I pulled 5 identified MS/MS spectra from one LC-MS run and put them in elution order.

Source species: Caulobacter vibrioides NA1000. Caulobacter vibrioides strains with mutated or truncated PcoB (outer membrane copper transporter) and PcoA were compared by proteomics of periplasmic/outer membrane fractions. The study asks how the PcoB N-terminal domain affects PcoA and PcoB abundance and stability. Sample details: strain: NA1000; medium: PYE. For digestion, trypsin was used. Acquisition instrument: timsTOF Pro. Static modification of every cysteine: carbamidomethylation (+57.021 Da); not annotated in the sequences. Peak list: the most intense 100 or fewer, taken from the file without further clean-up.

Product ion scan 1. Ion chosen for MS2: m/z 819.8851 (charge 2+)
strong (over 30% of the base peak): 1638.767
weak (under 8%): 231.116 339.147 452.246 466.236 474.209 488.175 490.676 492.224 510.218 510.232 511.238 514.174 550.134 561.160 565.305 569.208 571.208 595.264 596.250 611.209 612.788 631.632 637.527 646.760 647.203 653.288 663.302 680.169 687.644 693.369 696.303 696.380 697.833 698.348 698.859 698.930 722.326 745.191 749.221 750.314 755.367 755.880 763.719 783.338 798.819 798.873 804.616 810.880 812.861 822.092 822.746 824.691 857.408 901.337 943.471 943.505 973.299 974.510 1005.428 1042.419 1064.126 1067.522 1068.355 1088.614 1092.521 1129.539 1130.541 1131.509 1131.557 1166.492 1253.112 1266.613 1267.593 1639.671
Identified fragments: b4-H2O at 492.224, b4 at 510.232, b4 iso1 at 511.238, y5 at 565.305, y7 at 693.369, b5 at 696.303, y13^2 at 755.367, b6 at 783.338, parent-H2O^2 at 810.880, y9 at 943.471, y10 at 1129.539, b10 at 1131.509, y11 at 1266.613, parent at 1638.767
Possible peptides:
  EDKHWSYGAGSFVR 90%
Calculated monoisotopic mass: 1637.7587 Da | Share of listed intensity explained: 57% | Order not shown by the fragments: D2-K3, G8-A9, S11-R14

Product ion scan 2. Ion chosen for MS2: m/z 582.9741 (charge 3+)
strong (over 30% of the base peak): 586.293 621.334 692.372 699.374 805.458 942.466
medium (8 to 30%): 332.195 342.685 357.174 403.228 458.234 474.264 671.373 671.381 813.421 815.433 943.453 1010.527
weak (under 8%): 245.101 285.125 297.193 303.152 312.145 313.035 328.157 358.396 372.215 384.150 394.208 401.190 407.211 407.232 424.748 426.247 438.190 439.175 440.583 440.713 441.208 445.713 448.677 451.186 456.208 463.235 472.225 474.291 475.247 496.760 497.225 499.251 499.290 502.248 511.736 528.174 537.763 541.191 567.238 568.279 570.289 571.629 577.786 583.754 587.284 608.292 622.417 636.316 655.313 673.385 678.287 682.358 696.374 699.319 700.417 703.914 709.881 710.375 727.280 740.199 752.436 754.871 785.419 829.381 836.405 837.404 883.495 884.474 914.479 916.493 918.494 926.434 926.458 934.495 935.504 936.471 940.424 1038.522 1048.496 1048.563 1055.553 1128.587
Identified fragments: y3 at 332.195, int(DQL) at 357.174, y4 at 403.228, b7^2 at 407.211, b4-NH3 at 441.208, b4 at 458.234, y5 at 474.264, b5-H2O at 568.279, b5 at 586.293, y6 at 621.334, a6 at 671.381, b6-NH3 at 682.358, y7 at 692.372, b6 at 699.374, y8 at 805.458, b7 at 813.421, y9-H2O at 916.493, y9 at 934.495, b8 at 942.466, b9-NH3 at 1038.522, y10 at 1048.563, b9 at 1055.553
Possible peptides:
  SRVDQLNEIAFAAGQK 99%
Calculated monoisotopic mass: 1745.9060 Da | Share of listed intensity explained: 57% | Order not shown by the fragments: S1-D4, G14-K16

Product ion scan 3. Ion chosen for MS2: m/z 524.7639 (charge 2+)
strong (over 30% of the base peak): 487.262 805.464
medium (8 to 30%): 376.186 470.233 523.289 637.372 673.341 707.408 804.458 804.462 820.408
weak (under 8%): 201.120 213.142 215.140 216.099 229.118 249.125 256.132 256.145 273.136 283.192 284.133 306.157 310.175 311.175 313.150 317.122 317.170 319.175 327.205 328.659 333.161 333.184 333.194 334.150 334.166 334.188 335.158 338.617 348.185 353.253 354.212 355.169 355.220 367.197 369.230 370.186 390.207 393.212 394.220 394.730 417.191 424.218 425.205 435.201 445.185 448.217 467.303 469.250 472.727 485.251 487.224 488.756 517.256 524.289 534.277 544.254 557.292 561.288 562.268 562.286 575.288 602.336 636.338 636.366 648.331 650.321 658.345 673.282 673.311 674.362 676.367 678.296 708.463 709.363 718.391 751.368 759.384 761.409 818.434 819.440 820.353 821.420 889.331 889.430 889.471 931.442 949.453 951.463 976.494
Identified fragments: a2 at 201.120, int(ASG) at 216.099, b2 at 229.118, int(PASG) at 313.150, y3 at 319.175, y6-NH3^2 at 328.659, b3 at 376.186, y4 at 390.207, y5-H2O at 469.250, y5-NH3 at 470.233, y5 at 487.262, b4-H2O at 544.254, b4 at 562.268, y6 at 673.341, y7 at 820.408, y8-H2O at 931.442, y8 at 949.453
Possible peptides:
  VEFWPASGR 99%
Calculated monoisotopic mass: 1047.5138 Da | Share of listed intensity explained: 46% | Order not shown by the fragments: S7-R9
Probably co-isolated: ELPALVGGYK (2+), giving y2 at 310.175, y3 at 367.197, y4 at 424.218, y5 at 523.289, y7 at 707.408, y8 at 804.462

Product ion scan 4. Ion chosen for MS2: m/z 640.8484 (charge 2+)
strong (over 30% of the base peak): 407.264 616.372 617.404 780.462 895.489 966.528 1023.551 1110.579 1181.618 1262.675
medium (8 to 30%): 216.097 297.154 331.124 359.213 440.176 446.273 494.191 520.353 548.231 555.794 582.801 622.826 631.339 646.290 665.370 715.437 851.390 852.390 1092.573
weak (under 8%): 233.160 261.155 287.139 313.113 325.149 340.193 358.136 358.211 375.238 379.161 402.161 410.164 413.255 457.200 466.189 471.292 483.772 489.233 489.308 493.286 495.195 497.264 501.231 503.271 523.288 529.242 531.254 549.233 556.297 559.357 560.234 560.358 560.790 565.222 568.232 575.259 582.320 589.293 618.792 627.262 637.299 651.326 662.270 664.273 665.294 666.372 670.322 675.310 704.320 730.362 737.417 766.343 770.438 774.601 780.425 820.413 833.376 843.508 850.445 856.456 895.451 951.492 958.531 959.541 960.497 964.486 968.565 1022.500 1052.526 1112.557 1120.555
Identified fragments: int(ASG) at 216.097, b4-H2O at 297.154, int(SGAD) at 331.124, int(PIF) at 358.211, y3 at 407.264, y8^2 at 483.772, int(DYPI) at 489.233, b6 at 501.231, y9-H2O^2 at 503.271, y4 at 520.353, y10^2 at 555.794, y10^2 iso1 at 556.297, y11-NH3^2 at 582.801, y5 at 617.404, b7-H2O at 646.290, y6 at 780.462, y7 at 895.489, y8 at 966.528, y9 at 1023.551, y10-H2O at 1092.573, y10 at 1110.579, y11 at 1181.618
Possible peptides:
  VASGADYPIFLK 99%
Calculated monoisotopic mass: 1279.6812 Da | Share of listed intensity explained: 55% | Order not shown by the fragments: F10-K12

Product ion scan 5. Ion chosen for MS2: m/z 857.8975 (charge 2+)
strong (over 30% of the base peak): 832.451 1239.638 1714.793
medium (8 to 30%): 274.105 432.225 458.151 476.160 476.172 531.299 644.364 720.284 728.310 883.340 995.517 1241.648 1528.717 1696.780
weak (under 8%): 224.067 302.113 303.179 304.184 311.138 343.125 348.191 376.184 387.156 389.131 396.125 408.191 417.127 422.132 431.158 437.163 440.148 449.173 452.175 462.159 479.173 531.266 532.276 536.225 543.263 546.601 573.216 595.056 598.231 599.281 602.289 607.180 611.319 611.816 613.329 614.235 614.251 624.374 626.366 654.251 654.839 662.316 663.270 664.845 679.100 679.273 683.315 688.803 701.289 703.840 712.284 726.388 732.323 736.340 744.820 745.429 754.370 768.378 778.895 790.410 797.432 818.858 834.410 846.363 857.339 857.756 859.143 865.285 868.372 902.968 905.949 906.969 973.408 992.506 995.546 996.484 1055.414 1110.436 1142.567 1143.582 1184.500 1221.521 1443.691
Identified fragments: b3 at 274.105, y3 at 303.179, b4 at 389.131, int(PFY) at 408.191, y4 at 432.225, b5-H2O at 458.151, b5 at 476.160, y5 at 531.299, b6 at 573.216, y11-H2O^2 at 611.319, y11-H2O^2 iso1 at 611.816, y6-H2O at 626.366, y6 at 644.364, y12-H2O^2 at 654.839, b7 at 720.284, y7 at 745.429, y8 at 832.451, b8 at 883.340, y9 at 995.517, y10 at 1142.567, b11 at 1184.500, y11 at 1239.638, y14 at 1528.717, parent at 1714.793
Possible peptides:
  GESDSPFYSTLVEAGR 99%
Calculated monoisotopic mass: 1713.7846 Da | Share of listed intensity explained: 52% | Order not shown by the fragments: G1-E2, A14-R16